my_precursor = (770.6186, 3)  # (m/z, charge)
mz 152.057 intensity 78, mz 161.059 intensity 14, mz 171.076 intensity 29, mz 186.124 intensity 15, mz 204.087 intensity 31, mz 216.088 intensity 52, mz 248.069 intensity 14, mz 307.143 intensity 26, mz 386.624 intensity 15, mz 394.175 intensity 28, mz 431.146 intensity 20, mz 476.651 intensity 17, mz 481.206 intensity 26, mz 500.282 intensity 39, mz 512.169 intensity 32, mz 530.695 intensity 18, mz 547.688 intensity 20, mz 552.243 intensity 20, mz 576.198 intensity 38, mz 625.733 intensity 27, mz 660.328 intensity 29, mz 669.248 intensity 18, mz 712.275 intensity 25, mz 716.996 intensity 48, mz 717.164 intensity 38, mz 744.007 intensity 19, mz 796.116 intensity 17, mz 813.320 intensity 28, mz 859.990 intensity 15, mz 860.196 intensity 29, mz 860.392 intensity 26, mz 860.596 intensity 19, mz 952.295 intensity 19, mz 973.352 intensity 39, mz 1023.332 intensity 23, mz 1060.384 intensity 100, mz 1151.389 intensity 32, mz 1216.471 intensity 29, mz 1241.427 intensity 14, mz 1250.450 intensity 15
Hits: {"M(+15.99)DPNC(+57.02)SC(+57.02)AAAGVSC(+57.02)TC(+57.02)ASSC(+57.02)K": 0.99}
PTMs: oxidation on M1, carbamidomethylation on C5, carbamidomethylation on C7, carbamidomethylation on C14, carbamidomethylation on C16 and carbamidomethylation on C20
Formula: C84H140N28O36S6
Calculated monoisotopic mass: 2308.8309 Da
Intensity explained: 38%
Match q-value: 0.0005
Stretches of unproven order: M1-A8, C20-K21
Labelled peaks: y2 307.143, y3 394.175, y4 481.206, y9++ 530.695, y5 552.243, y6 712.275, y7 813.320, b8 952.295, y8 973.352, b9 1023.332, y9 1060.384, b11 1151.389, y11 1216.471, b12 1250.450

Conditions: Digestion was done with trypsin. Precursor fragmentation: HCD.